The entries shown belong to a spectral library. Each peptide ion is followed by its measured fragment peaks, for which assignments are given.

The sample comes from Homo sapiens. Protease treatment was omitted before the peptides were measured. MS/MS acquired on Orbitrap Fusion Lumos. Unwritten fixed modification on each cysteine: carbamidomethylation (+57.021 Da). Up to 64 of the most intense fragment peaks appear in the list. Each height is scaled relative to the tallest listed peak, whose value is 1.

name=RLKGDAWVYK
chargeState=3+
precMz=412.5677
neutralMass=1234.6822
ProductMz     Abund assignment
 122.0811      0.04
 129.1021      0.37    y1-H2O
 130.0650      0.10
 130.0862      0.22    y1-NH3
 136.0757      0.41    imm(Y)
 141.1019      0.02
 147.1126      0.29        y1
 157.1078      0.02
 159.0915      0.22    imm(W)
 187.0864      0.04
 204.1342      0.08
 219.1523      0.05 b4-H2O 2+
 228.1572      0.03     b4 2+
 235.1439      0.04
 242.1968      0.05        a2
 258.1231      0.05   int. AW
 258.1589      0.04 int. WV-CO
 270.1914      0.09        b2
 274.9336      0.04
 286.1539      0.04   int. WV
 287.2182      0.06
 289.6518      0.05 y4-NH3 2+
 292.1646      0.03    y2-H2O
 293.1487      0.03    y2-NH3
 310.1754      0.33        y2
 316.1055      0.03
 334.9376      0.03
 384.2287      0.03
 386.8501      0.03
 391.2246      0.05
 391.7181      0.05
 398.2868      0.06        b3
 404.2484      0.06
 406.8960      0.03 prec-NH3 3+
 409.2437      0.15        y3
 441.2550      0.03
 455.3087      0.06        b4
 481.7631      0.03
 498.3492      0.07
 507.3037      0.02
 513.3129      0.04
 517.3359      0.07
 552.3240      0.04    b5-H2O
 570.3356      0.44        b5
 595.3234      0.11        y4
 613.3755      0.18        a6
 641.3712      0.20        b6
 655.3885      0.03
 666.3592      0.08        y5
 669.4008      0.02
 689.4025      0.07
 711.3905      0.06
 740.4424      0.08
 769.4634      0.02
 781.3850      0.02        y6
 797.4614      0.05
 799.4575      1.00        a7
 804.4381      0.02
 809.4421      0.10    b7-H2O
 827.4516      0.54        b7
 838.4089      0.05        y7
 898.5217      0.57        a8
 926.5164      0.29        b8
1235.6854      0.79      prec
END
Estimated probability: 0.99

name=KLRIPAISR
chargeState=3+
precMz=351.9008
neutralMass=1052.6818
ProductMz     Abund assignment
 102.0913      0.15
 104.0702      0.04
 122.0811      0.15
 123.1168      0.13
 129.1015      0.04
 132.1019      0.10
 143.1176      0.05
 175.1185      0.06        y1
 184.1327      0.03
 184.1689      0.03
 189.1227      0.04
 191.1336      0.04 b3-NH3 2+
 193.1381      0.16
 202.1070      0.13
 230.1377      0.04
 233.6785      0.07
 234.1772      0.07
 245.1236      0.03    y2-NH3
 245.1484      0.03
 246.9380      0.03
 253.1651      0.06
 262.1500      0.06        y2
 273.9254      0.27
 285.1793      0.06
 291.9362      0.05
 302.1958      0.16
 317.8797      0.03
 318.2144      0.08
 335.2284      0.11
 367.7044      0.05
 375.2345      0.11        y3
 381.2604      0.05    b3-NH3
 406.7563      0.07     y7 2+
 424.2657      0.04
 433.2526      0.04
 434.7788      0.06
 446.2724      0.14        y4
 447.7668      0.04
 456.8038      0.04
 461.7639      0.06
 468.2903      0.03
 485.2850      0.05
 494.3438      0.05    b4-NH3
 543.3240      0.21        y5
 569.3617      0.07
 582.9873      0.06
 585.3746      0.07
 620.3900      0.03
 656.4090      0.06        y6
 664.4504      0.04
 668.4460      0.27
 695.3691      0.07
 724.4182      0.21
 734.4014      0.03
 735.3901      0.03
 752.4150      0.24
 771.5407      0.03
 837.5028      0.17
 850.5388      0.11
 869.5574      0.16
 925.5922      1.00        y8
1027.8522      0.03
1036.6576      0.12
1052.7155      0.19
END
Estimated probability: 0.99